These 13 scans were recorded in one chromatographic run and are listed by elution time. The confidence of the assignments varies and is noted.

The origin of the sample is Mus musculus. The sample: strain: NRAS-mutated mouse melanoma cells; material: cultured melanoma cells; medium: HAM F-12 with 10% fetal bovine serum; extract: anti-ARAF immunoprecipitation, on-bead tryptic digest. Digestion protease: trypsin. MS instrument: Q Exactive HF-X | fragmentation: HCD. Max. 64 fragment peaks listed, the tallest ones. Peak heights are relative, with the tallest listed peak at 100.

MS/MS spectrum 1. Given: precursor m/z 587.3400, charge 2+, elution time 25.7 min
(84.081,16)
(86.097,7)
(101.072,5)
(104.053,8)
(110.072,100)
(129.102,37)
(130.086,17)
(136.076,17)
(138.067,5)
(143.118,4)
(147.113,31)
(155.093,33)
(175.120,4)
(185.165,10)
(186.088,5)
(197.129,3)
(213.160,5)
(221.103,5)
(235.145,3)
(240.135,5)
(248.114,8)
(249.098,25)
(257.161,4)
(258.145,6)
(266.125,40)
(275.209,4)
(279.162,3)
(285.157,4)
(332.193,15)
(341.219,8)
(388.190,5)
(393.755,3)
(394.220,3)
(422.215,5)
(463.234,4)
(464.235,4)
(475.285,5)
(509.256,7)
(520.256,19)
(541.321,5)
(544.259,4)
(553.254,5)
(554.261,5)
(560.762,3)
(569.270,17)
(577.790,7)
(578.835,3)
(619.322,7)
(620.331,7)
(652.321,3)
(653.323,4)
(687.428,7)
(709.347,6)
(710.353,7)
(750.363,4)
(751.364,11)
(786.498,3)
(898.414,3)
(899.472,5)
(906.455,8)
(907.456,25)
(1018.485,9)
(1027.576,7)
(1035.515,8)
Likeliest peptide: (pyro)-QIYVGRAQKK, 99%
Annotated peaks: 84.081 (imm K-NH3), 86.097 (imm L/I), 101.072 (imm Q), 129.102 (y1-H2O), 130.086 (y1-NH3), 136.076 (imm Y), 147.113 (y1), 197.129 (a2), 275.209 (y2), 388.190 (b3), 393.755 (y7^2+), 475.285 (y8^2+), 578.835 (precursor-NH3^2+), 687.428 (y6), 786.498 (y7), 899.472 (b8), 1027.576 (b9)

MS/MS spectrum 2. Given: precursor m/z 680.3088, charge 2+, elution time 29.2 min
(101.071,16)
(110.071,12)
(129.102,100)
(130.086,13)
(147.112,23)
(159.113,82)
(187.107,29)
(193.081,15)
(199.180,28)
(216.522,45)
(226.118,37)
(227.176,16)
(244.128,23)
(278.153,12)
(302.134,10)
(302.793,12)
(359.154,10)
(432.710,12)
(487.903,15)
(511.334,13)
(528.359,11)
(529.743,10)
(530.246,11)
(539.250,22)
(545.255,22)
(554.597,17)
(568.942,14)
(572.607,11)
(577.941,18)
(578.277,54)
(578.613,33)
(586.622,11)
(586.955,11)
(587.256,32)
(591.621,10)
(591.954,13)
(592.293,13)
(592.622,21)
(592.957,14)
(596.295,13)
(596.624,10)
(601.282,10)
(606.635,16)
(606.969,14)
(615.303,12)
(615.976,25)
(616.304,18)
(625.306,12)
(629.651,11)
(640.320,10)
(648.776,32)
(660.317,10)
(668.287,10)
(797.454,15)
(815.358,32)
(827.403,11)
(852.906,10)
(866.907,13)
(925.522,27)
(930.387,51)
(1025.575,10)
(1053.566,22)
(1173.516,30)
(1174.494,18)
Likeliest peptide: SVDKDFESSSMK, 99%
Annotated peaks: 129.102 (y1-H2O), 130.086 (y1-NH3), 147.112 (y1), 159.113 (a2), 187.107 (b2), 278.153 (y2), 302.134 (b3), 359.154 (DKD internal), 529.743 (y9^2+), 530.246 (y9^2+ isotope), 539.250 (y5), 545.255 (b5), 587.256 (y10^2+), 668.287 (y6), 815.358 (y7), 930.387 (y8), 1173.516 (y10)

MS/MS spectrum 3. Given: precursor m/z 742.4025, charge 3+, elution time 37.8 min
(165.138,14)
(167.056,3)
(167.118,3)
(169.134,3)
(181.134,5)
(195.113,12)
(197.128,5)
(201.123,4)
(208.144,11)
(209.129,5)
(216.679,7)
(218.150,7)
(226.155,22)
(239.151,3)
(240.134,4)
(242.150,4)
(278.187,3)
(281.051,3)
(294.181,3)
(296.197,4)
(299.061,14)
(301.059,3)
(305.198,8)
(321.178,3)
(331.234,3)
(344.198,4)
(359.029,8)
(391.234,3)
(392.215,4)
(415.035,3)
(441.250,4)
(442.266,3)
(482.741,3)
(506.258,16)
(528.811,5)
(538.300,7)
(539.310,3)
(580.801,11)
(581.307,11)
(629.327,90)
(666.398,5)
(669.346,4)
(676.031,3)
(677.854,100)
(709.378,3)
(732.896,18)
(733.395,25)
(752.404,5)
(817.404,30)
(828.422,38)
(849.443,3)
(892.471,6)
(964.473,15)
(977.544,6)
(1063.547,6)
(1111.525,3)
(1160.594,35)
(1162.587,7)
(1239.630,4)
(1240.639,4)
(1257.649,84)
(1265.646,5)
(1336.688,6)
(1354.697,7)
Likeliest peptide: VTLQKPGESGGDGLRPQIASSK, 90%
Annotated peaks: 201.123 (b2), 296.197 (b3-H2O), 321.178 (y3), 392.215 (y4), 442.266 (b4), 528.811 (y10^2+), 677.854 (y14-H2O^2+), 709.378 (y21^3+), 828.422 (y17^2+), 892.471 (y18^2+), 1354.697 (y14-H2O)

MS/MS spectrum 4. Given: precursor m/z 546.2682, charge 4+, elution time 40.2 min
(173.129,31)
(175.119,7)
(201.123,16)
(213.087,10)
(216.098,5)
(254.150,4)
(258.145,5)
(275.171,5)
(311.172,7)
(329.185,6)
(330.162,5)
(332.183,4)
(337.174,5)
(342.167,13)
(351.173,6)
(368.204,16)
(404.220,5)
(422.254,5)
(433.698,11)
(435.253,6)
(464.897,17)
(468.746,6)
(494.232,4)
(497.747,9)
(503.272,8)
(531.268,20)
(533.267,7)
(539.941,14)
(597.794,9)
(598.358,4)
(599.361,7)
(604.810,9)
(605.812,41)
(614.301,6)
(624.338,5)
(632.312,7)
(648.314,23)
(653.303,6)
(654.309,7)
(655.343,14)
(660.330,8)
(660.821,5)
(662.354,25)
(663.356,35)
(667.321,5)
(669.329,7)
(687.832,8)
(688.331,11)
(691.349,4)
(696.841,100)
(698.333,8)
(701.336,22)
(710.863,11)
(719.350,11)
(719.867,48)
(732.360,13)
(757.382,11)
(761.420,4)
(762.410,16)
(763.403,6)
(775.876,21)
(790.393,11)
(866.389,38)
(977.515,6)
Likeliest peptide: RGPGYTSAPTEEERESFLR, 99%
Annotated peaks: 175.119 (y1), 368.204 (b4), 464.897 (y11^3+), 468.746 (y7^2+), 503.272 (a5), 531.268 (b5), 533.267 (y8^2+), 597.794 (y9^2+), 614.301 (b6-H2O), 632.312 (b6), 648.314 (y10^2+), 687.832 (y11-H2O^2+), 688.331 (y11-NH3^2+), 691.349 (a7), 696.841 (y11^2+), 701.336 (b7-H2O), 719.350 (b7), 732.360 (y12^2+), 775.876 (y13^2+)

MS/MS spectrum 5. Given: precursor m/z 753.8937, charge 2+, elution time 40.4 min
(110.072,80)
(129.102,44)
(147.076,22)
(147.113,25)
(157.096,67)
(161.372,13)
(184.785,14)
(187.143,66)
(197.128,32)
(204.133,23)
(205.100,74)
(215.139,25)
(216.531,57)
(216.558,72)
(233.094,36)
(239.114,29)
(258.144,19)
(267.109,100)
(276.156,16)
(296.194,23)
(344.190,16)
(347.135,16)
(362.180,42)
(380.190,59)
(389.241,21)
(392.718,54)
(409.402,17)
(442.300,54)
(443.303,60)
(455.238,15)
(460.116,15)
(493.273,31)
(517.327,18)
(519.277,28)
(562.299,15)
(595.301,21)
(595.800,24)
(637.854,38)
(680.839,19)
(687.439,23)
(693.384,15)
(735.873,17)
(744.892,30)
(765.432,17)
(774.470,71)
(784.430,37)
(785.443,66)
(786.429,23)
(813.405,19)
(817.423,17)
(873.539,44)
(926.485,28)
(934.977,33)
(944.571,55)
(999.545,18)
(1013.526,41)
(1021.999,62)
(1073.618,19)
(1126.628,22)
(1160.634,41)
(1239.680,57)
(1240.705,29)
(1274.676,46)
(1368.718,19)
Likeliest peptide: TMNSEAVSGLKIEK, 99%
Annotated peaks: 129.102 (y1-H2O), 147.113 (y1), 205.100 (a2), 233.094 (b2), 258.144 (y2-H2O), 276.156 (y2), 347.135 (b3), 389.241 (y3), 517.327 (y4), 637.854 (y12^2+), 680.839 (b13^2+), 687.439 (y6), 744.892 (precursor-H2O^2+), 774.470 (y7), 873.539 (y8), 944.571 (y9), 1073.618 (y10), 1160.634 (y11), 1274.676 (y12)

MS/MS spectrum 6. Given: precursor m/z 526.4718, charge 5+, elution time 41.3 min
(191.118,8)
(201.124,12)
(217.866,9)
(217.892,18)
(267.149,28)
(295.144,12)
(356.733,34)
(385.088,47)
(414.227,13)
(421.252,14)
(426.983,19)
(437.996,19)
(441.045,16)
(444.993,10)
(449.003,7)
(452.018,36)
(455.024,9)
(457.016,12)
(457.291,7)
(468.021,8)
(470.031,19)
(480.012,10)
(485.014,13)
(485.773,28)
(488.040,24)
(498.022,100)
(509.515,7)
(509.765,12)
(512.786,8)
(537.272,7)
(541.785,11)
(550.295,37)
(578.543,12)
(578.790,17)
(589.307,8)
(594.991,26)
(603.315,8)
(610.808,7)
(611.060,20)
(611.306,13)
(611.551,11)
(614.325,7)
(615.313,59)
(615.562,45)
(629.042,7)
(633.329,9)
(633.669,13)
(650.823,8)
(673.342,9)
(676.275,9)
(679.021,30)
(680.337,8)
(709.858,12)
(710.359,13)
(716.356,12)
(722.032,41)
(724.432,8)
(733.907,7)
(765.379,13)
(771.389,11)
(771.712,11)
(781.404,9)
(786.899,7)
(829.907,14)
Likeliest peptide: GLFFEHDLRGQTQEEEVRPKGR, 99%
Annotated peaks: 356.733 (y6^2+), 421.252 (y7^2+), 457.291 (y4), 485.773 (y8^2+), 537.272 (LFFE internal), 541.785 (y9-NH3^2+), 550.295 (y9^2+), 594.991 (y15^3+), 614.325 (y10^2+), 633.329 (y16^3+), 633.669 (y16^3+ isotope), 650.823 (b11^2+), 679.021 (y17^3+), 722.032 (y18^3+), 765.379 (b13^2+), 829.907 (b14^2+)

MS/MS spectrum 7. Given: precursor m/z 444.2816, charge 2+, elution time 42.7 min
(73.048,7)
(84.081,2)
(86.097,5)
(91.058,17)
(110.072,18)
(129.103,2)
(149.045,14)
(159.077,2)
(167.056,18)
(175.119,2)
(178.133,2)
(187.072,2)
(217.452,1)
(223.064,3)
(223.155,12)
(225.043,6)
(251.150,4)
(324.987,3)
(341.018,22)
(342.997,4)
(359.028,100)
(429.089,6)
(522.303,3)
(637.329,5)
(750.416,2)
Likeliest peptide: DALSIKLK, 60%
Annotated peaks: 84.081 (imm K-NH3), 86.097 (imm L/I), 129.103 (y1-H2O), 159.077 (a2), 187.072 (b2)

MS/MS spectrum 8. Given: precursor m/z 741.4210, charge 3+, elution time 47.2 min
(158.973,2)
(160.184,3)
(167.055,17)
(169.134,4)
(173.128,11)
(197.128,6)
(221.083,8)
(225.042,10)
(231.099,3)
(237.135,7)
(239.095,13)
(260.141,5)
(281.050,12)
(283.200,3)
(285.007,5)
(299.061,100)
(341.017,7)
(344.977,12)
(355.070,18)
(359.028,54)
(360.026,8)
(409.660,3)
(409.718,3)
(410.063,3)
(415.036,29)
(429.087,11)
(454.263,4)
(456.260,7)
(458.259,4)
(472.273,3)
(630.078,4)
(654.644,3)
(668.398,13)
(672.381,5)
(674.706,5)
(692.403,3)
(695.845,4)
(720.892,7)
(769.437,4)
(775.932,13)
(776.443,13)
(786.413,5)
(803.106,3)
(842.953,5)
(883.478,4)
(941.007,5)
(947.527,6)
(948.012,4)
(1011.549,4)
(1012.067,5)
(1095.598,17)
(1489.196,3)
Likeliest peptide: TVKETIPVMKPTQTPPEVVK, 90%
Annotated peaks: 173.128 (y3^2+), 458.259 (b4), 668.398 (y6), 672.381 (b6), 769.437 (b7), 775.932 (y14^2+), 947.527 (y17^2+), 1011.549 (y18^2+), 1095.598 (y10)

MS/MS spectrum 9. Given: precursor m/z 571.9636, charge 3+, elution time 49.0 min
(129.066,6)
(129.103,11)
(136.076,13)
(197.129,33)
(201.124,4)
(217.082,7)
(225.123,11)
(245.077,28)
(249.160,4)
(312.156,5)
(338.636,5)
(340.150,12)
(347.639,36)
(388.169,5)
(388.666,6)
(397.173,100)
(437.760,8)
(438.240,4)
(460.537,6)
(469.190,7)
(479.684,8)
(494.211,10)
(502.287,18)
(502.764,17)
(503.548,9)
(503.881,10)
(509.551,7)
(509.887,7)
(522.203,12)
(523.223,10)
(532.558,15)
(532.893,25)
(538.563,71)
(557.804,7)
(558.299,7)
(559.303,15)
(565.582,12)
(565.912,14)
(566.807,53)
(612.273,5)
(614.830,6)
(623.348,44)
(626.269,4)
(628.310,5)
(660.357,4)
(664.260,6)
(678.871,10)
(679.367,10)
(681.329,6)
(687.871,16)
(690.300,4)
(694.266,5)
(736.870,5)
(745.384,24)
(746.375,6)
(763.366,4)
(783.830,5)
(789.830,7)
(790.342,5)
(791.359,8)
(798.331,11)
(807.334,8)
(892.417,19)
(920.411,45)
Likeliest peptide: (pyro)-QIDELEETNRSLRK, 90%
Annotated peaks: 129.103 (y1-H2O), 197.129 (a2), 225.123 (b2), 312.156 (a3), 340.150 (b3), 437.760 (y7^2+), 469.190 (b4), 502.287 (y8^2+), 557.804 (y9-H2O^2+), 558.299 (y9-NH3^2+), 566.807 (y9^2+), 614.830 (y10-NH3^2+), 623.348 (y10^2+), 678.871 (y11-H2O^2+), 679.367 (y11-H2O^2+ isotope), 687.871 (y11^2+), 736.870 (y12-NH3^2+), 745.384 (y12^2+)

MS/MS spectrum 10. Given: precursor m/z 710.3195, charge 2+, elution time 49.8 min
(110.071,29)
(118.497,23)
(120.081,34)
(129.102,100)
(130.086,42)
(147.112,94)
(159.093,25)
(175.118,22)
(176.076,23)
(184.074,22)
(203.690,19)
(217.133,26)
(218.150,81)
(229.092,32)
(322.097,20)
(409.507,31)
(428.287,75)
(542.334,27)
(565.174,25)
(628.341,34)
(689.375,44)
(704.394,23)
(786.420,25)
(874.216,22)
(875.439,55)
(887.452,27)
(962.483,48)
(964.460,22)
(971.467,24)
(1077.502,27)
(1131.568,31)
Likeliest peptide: GGNNDSWM(ox)NPLAK, 99%
Annotated peaks: 129.102 (y1-H2O), 130.086 (y1-NH3), 147.112 (y1), 159.093 (imm W), 218.150 (y2), 229.092 (b3), 428.287 (y4), 542.334 (y5), 689.375 (y6), 875.439 (y7), 962.483 (y8), 1077.502 (y9)

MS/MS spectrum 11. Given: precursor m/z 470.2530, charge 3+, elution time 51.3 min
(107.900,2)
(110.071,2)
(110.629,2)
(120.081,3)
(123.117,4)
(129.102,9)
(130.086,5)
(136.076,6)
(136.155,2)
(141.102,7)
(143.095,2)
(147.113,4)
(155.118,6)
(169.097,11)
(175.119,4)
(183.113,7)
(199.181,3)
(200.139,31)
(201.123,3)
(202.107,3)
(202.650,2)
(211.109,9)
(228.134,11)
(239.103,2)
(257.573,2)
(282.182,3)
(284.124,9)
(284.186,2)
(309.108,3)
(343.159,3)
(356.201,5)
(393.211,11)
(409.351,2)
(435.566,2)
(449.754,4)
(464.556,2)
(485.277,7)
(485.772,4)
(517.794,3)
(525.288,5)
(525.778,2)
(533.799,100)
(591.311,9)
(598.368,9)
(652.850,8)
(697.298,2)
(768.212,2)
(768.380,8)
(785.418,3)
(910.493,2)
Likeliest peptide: NLDPALPGRWGGR, 99%
Annotated peaks: 141.102 (PA-CO internal), 169.097 (PA internal), 175.119 (y1), 200.139 (a2), 211.109 (b2-NH3), 228.134 (b2), 282.182 (PAL internal), 284.124 (DPA internal), 343.159 (b3), 356.201 (y10^3+), 393.211 (y7^2+), 449.754 (y8^2+), 485.277 (y9^2+), 525.288 (y10-NH3^2+), 533.799 (y10^2+), 591.311 (y11^2+), 785.418 (y7)

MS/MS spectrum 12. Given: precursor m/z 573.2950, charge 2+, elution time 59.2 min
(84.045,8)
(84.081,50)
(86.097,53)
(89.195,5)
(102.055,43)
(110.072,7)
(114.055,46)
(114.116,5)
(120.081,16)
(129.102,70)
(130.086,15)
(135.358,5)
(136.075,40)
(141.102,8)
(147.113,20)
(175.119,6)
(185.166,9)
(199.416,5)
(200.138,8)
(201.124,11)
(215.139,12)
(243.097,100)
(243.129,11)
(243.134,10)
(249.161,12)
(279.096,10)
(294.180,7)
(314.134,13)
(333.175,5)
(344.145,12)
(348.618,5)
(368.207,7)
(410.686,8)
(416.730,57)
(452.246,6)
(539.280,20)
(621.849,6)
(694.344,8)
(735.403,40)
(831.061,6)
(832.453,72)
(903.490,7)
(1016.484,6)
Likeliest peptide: (ac)-AEAPPVSGTFK, 99%
Annotated peaks: 84.045 (imm E-H2O), 84.081 (imm K-NH3), 102.055 (imm E), 114.055 (b1), 120.081 (imm F), 129.102 (y1-H2O), 130.086 (y1-NH3), 147.113 (y1), 243.097 (b2), 294.180 (y2), 314.134 (b3), 368.207 (y7^2+), 416.730 (y8^2+), 452.246 (y4), 539.280 (y5), 694.344 (b7), 735.403 (y7), 832.453 (y8), 903.490 (y9)

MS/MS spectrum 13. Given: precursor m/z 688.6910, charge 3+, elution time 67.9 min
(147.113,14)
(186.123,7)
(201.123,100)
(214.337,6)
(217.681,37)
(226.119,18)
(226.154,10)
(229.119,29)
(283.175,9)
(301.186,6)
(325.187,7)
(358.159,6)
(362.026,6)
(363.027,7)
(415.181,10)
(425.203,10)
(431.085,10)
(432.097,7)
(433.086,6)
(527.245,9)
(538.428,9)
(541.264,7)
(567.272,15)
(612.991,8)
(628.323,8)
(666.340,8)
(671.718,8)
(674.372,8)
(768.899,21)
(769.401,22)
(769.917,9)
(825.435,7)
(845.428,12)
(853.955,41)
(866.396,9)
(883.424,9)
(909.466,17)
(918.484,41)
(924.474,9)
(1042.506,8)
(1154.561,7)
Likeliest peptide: DLEGLSQRLEEKVAAYDK, 90%
Annotated peaks: 147.113 (y1), 201.123 (a2), 229.119 (b2), 358.159 (b3), 415.181 (b4), 425.203 (y3), 567.272 (y5), 666.340 (y6), 768.899 (y13^2+), 769.401 (y13^2+ isotope), 825.435 (y14^2+), 845.428 (y15-NH3^2+), 853.955 (y15^2+), 909.466 (y16-H2O^2+), 918.484 (y16^2+)